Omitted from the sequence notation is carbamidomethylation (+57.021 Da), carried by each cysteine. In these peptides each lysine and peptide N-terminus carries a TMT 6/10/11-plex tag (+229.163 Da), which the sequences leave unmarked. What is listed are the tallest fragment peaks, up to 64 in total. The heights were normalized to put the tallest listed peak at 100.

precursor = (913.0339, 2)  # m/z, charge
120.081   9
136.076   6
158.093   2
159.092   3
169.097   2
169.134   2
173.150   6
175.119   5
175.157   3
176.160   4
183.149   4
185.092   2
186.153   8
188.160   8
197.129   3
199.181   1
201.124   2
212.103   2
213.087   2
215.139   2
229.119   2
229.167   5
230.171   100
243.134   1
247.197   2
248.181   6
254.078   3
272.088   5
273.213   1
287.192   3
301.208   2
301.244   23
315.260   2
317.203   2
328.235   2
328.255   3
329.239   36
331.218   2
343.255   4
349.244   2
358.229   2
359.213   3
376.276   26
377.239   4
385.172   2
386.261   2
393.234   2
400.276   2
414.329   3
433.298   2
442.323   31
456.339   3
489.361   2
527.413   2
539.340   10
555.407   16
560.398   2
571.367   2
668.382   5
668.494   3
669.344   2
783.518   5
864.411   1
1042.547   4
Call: VLLLDCTLEYK 99%
PTMs: only the fixed ones | Precursor error: +3.3 ppm | Intensity explained: 68% | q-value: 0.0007 | Measured neutral mass: 1824.053 Da | Stretches of unproven order: C6-L8
Fragment assignments:
m/z 136.08: imm. Y
m/z 197.13: TL-H2O internal
m/z 201.12: LD-CO internal
m/z 215.14: TL internal
m/z 229.12: LD internal
m/z 230.17: whole tag
m/z 243.13: LE internal
m/z 301.24: a1
m/z 329.24: b1
m/z 376.28: y1
m/z 414.33: a2
m/z 442.32: b2
m/z 527.41: a3
m/z 539.34: y2
m/z 555.41: b3
m/z 668.38: y3
m/z 668.49: b4
m/z 783.52: b5
m/z 1042.55: y6

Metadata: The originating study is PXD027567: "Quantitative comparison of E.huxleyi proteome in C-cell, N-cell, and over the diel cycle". Sample: Emiliania huxleyi. Enzyme used for proteolysis: trypsin. The spectra come from Q Exactive HF, and fragmentation was by HCD.